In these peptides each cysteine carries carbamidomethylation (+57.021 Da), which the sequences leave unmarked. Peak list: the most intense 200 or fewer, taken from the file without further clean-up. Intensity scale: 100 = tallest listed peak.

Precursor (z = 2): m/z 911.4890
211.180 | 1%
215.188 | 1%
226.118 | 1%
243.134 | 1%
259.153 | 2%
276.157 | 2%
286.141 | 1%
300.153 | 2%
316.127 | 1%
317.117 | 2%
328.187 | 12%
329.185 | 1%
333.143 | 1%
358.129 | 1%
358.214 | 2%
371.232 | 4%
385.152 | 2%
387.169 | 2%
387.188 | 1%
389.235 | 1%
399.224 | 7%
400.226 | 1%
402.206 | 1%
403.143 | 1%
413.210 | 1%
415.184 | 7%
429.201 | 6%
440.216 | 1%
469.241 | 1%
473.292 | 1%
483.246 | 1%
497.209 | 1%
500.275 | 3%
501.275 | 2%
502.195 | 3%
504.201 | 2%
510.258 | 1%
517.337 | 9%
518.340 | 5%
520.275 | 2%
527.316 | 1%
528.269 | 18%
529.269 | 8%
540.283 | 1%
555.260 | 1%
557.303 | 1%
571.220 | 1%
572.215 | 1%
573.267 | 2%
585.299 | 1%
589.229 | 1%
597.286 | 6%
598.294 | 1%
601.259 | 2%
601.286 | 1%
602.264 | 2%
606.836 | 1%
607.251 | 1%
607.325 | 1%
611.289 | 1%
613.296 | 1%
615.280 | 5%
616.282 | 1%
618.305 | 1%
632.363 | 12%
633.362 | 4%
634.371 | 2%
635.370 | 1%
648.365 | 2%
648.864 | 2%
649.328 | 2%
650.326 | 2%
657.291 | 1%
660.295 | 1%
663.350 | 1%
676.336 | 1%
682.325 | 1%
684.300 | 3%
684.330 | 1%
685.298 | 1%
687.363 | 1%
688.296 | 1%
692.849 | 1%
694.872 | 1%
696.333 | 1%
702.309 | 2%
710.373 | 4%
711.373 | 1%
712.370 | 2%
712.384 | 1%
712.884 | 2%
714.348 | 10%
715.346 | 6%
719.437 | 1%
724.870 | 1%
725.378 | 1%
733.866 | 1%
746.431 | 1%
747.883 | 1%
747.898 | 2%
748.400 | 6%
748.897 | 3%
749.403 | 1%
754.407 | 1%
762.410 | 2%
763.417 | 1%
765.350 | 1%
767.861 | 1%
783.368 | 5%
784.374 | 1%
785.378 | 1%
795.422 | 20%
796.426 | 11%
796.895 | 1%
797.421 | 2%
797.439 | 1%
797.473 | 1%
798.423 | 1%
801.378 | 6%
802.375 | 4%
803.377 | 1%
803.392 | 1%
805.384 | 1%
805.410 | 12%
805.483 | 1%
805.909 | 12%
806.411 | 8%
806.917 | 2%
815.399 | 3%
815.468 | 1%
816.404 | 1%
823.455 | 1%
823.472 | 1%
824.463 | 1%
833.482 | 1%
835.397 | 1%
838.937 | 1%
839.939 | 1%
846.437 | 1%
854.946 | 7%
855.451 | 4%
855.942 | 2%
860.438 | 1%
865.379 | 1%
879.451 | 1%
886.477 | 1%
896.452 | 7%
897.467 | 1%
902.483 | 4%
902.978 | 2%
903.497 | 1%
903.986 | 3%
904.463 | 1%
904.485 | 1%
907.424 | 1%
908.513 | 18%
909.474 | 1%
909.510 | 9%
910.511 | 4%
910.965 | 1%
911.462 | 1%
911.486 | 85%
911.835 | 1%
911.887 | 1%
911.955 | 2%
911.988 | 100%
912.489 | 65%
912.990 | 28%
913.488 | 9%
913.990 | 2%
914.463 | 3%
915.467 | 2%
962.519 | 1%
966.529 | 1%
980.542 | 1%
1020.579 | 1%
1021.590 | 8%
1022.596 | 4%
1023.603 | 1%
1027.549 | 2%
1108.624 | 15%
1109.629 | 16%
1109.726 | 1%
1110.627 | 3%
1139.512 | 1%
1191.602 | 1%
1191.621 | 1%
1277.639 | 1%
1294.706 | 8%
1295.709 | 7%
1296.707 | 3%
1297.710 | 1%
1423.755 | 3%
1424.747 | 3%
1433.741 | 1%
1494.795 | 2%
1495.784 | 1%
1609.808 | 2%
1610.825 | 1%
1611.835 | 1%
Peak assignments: internal-LE 243.134, y2 276.157, internal-VDA 286.141, internal-EW 316.127, b3 328.187, y3-H2O 371.232, internal-AEW 387.169, y3 389.235, b4 399.224, b4 isotope 400.226, internal-VDAE 415.184, a5 500.275, a5 isotope 501.275, internal-DAEW 502.195, b5-H2O 510.258, y4 517.337, y4 isotope 518.340, internal-LYN(+0.98)K 520.275, b5 528.269, b5 isotope 529.269, y5 632.363, y5 isotope 633.362, y5 2nd isotope 634.371, y5 3rd isotope 635.370, b6-H2O 696.333, y11++ 712.370, b6 714.348, b6 isotope 715.346, y12++ 747.898, b7-H2O 783.368, b7-H2O isotope 784.374, y6 795.422, y6 isotope 796.426, y13-NH3++ 796.895, b7 801.378, b7 isotope 802.375, b7 2nd isotope 803.377, y13++ 805.410, y13++ isotope 805.909, y13++ 2nd isotope 806.411, y13++ 3rd isotope 806.917, y14-NH3++ 846.437, y14++ 854.946, y14++ isotope 855.451, b8-H2O 896.452, prec-H2O++ 902.483, prec-H2O++ isotope 902.978, y7 908.513, y7 isotope 909.510, y7 2nd isotope 910.511, prec++ 911.486, b8 914.463, b8 isotope 915.467, y8 1021.590, y8 isotope 1022.596, y8 2nd isotope 1023.603, b9 1027.549, y9 1108.624, y9 isotope 1109.629, y9 2nd isotope 1110.627, y10 1294.706, y10 isotope 1295.709, y10 2nd isotope 1296.707, y10 3rd isotope 1297.710, y11 1423.755, y11 isotope 1424.747, b12 1433.741, y12 1494.795, y13 1609.808, y13 isotope 1610.825, y13 2nd isotope 1611.835
Peptide: IVDAEWSILYN(+0.98)KLEK 99%
Molecular formula: C85H132N18O26 | Calculated mass: 1820.9560 Da | Error: +4.1 ppm | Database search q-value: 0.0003 | Stretches of unproven order: E14-K15

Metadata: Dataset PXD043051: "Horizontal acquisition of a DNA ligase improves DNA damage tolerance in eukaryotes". Sample organism: Adineta vaga. The sample: material: whole animal soluble protein extract. Proteolysis was carried out with trypsin. Mass spectrometer used: timsTOF Pro.